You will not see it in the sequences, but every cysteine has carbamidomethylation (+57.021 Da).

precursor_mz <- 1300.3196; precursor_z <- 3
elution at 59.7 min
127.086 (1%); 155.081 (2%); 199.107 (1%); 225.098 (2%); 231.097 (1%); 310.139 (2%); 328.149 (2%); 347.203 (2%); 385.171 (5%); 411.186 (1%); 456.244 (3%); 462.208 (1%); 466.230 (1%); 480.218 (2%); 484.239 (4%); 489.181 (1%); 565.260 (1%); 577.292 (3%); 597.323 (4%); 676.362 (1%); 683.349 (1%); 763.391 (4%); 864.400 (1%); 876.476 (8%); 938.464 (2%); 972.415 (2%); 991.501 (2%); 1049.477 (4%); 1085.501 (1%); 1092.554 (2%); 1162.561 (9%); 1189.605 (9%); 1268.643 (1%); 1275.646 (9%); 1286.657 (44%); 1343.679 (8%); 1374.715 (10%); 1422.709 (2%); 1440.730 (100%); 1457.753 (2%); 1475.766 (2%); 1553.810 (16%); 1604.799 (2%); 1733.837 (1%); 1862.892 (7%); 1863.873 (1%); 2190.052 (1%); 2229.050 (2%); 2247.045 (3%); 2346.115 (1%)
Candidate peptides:
  SHPSAPWTGQIIVTEEEPTEGVIPGPPTDLSVTEATR (99%)
PTMs: none
Error: +2.5 ppm
Share of listed intensity explained: 97%
Bond coverage: 25 of 36
From protein: Myomesin-1 (Myom1, Q62234)
Taxon: Mus musculus
Measured neutral mass: 3897.937 Da
Fragment matches:
127.086 (1%) internal PG-CO; 155.081 (2%) internal PG; 199.107 (1%) internal PT; 225.098 (2%) b2; 231.097 (1%) internal TE; 310.139 (2%) internal EPT-H2O; 328.149 (2%) internal EPT; 347.203 (2%) y3; 385.171 (5%) internal PTEG; 411.186 (1%) internal PPTD; 456.244 (3%) n/a; 462.208 (1%) b5-H2O; 466.230 (1%) n/a; 480.218 (2%) b5; 484.239 (4%) internal PTEGV; 489.181 (1%) internal TEEE; 565.260 (1%) internal PGPPTD; 577.292 (3%) y5; 597.323 (4%) internal PTEGVI; 676.362 (1%) y6; 683.349 (1%) internal PWTGQI; 763.391 (4%) y7; 864.400 (1%) b8; 876.476 (8%) y8; 938.464 (2%) n/a; 972.415 (2%) n/a; 991.501 (2%) y9; 1049.477 (4%) b10; 1085.501 (1%) n/a; 1092.554 (2%) y10; 1162.561 (9%) b11; 1189.605 (9%) y11; 1268.643 (1%) y12-H2O; 1275.646 (9%) b12; 1286.657 (44%) y12; 1343.679 (8%) y13; 1374.715 (10%) b13; 1422.709 (2%) y14-H2O; 1440.730 (100%) y14; 1457.753 (2%) b14-H2O; 1475.766 (2%) b14; 1553.810 (16%) y15; 1604.799 (2%) b15; 1733.837 (1%) b16; 1862.892 (7%) b17; 1863.873 (1%) n/a; 2190.052 (1%) b20; 2229.050 (2%) b21-H2O; 2247.045 (3%) b21; 2346.115 (1%) b22

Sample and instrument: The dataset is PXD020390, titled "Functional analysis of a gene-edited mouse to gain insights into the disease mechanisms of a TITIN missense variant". The sample under study is from Mus musculus. Experimental condition: material: heart. Digestion was done with trypsin. Instrument for these spectra: Q Exactive.